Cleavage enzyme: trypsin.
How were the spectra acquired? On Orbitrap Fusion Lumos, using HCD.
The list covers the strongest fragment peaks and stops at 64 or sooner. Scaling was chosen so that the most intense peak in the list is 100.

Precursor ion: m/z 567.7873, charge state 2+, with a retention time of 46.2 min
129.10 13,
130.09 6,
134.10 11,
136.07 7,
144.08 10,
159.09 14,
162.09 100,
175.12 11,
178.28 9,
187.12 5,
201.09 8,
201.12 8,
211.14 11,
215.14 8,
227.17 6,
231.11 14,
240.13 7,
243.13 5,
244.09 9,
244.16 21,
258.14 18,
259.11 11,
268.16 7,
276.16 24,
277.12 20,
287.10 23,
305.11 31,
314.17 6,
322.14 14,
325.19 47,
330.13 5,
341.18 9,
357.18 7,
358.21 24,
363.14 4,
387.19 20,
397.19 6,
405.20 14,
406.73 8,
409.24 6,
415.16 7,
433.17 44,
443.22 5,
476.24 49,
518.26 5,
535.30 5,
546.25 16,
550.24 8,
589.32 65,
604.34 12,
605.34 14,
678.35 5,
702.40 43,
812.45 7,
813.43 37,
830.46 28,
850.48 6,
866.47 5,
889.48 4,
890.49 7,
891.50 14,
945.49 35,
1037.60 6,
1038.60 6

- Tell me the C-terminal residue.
  K = lysine.

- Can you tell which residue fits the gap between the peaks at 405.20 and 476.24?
  Gap 71.04: alanine (A), residue mass 71.04.

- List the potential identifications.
  [Acetyl]-FDQLLAEEK
Estimated confidence: 0.90

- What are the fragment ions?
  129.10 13 y1-H2O,
130.09 6 y1-NH3,
134.10 11 ?,
136.07 7 ?,
144.08 10 ?,
159.09 14 ?,
162.09 100 a1,
175.12 11 ?,
178.28 9 ?,
187.12 5 ?,
201.09 8 internal AE,
201.12 8 ?,
211.14 11 ?,
215.14 8 ?,
227.17 6 internal LL,
231.11 14 ?,
240.13 7 ?,
243.13 5 ?,
244.09 9 internal DQ,
244.16 21 ?,
258.14 18 y2-H2O,
259.11 11 ?,
268.16 7 ?,
276.16 24 y2,
277.12 20 a2,
287.10 23 b2-H2O,
305.11 31 b2,
314.17 6 internal LAE,
322.14 14 ?,
325.19 47 ?,
330.13 5 internal AEE,
341.18 9 ?,
357.18 7 internal DQL,
358.21 24 ?,
363.14 4 ?,
387.19 20 y3-H2O,
397.19 6 ?,
405.20 14 y3,
406.73 8 y7-H2O++,
409.24 6 ?,
415.16 7 b3-H2O,
433.17 44 b3,
443.22 5 internal LAEE,
476.24 49 y4,
518.26 5 a4,
535.30 5 ?,
546.25 16 b4,
550.24 8 ?,
589.32 65 y5,
604.34 12 ?,
605.34 14 ?,
678.35 5 ?,
702.40 43 y6,
812.45 7 y7-H2O,
813.43 37 y7-NH3,
830.46 28 y7,
850.48 6 ?,
866.47 5 ?,
889.48 4 ?,
890.49 7 ?,
891.50 14 ?,
945.49 35 y8,
1037.60 6 ?,
1038.60 6 ?

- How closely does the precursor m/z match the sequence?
  The computed m/z is 567.7875; the error is therefore -0.4 ppm.

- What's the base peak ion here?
  That peak, m/z 162.09, is a1: the first residue (F), charge 1+, minus CO.

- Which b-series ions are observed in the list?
  b2, b3 and b4.